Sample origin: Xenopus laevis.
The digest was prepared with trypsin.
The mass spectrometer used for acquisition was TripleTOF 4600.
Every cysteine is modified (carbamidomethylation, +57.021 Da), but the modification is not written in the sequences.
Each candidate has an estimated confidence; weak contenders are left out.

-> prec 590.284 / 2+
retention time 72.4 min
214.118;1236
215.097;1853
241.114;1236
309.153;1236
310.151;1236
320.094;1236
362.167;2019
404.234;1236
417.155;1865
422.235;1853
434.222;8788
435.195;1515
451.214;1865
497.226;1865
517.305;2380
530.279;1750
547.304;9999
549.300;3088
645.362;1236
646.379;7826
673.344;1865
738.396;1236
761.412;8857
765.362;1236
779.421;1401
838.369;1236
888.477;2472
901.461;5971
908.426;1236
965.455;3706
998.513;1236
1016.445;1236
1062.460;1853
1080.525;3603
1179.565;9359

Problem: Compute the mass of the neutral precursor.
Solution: Take the m/z, subtract 1.00728, multiply what remains by 2, and you get 1178.553 Da.

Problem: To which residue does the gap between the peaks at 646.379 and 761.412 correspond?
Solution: With a residue mass of 115.027, aspartate (D) matches the gap of 115.033.

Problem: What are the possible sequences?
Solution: VDGM(+15.99)DVLCVR (99%)

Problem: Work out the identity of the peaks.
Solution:
| m/z | ion |
|---|---|
| 320.094 | int. DGM(+15.99) |
| 434.222 | y(3) |
| 530.279 | y(4)-NH3 |
| 547.304 | y(4) |
| 646.379 | y(5) |
| 761.412 | y(6) |
| 901.461 | y(8)-CH4SO |
| 908.426 | y(7) |
| 965.455 | y(8) |
| 1062.460 | y(9)-H2O |

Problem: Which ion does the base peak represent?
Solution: It is y(4) at m/z 547.304: the last 4 residues (LCVR), charge 1+.

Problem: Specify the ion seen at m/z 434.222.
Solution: m/z 434.222 represents y(3), namely the last 3 residues (CVR), charge 1+.

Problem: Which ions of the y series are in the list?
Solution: y3, y4, y5, y6, y7 and y8.

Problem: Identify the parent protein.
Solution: Pyruvate dehydrogenase E1 component subunit alpha (pdha1.S, Q66JA7), residues 264 to 273; it is shared, with other genes numbering 12.